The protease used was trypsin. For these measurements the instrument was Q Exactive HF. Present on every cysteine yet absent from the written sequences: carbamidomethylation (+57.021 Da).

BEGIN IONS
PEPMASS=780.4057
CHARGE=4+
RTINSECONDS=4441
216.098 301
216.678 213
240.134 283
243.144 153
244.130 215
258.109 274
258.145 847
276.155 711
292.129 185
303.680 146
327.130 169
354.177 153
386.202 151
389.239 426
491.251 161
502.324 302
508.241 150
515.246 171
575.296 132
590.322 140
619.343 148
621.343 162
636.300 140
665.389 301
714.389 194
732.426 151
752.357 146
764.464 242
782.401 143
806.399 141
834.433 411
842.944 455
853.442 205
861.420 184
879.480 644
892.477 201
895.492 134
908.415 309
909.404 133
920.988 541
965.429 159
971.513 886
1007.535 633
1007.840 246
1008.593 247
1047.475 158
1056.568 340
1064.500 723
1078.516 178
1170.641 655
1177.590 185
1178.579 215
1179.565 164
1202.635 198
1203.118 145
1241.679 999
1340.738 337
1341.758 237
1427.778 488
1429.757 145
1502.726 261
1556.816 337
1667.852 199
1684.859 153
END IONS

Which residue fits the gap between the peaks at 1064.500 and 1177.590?
Taking the difference yields 113.090, in agreement with leucine or isoleucine (L/I), residue mass 113.084.

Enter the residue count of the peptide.
28 residues long.

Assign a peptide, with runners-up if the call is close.
VGSQSEKYQGITGVQESVAYKDVYLIEK
Probability correct: 99%
Not ruled out: nothing close

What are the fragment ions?
mz,ion
276.155,y2
389.239,y3
502.324,y4
665.389,y5
879.480,y7
1170.641,y9
1241.679,y10
621.343,y10^2+
1340.738,y11
1427.778,y12
714.389,y12^2+
1556.816,y13
842.944,y14^2+
892.477,y15^2+
920.988,y16^2+
971.513,y17^2+
1056.568,y19^2+
244.130,b3
1064.500,b10
1177.590,b11
258.145,y2-H2O
1667.852,y14-NH3
834.433,y14-NH3^2+
354.177,b4-H2O
1047.475,b10-NH3
216.098,internal SQ
258.109,internal QE
292.129,internal YQ
386.202,internal TGVQ
491.251,internal DVYL
508.241,internal SEKY

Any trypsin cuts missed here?
2 altogether: after K7 and K21.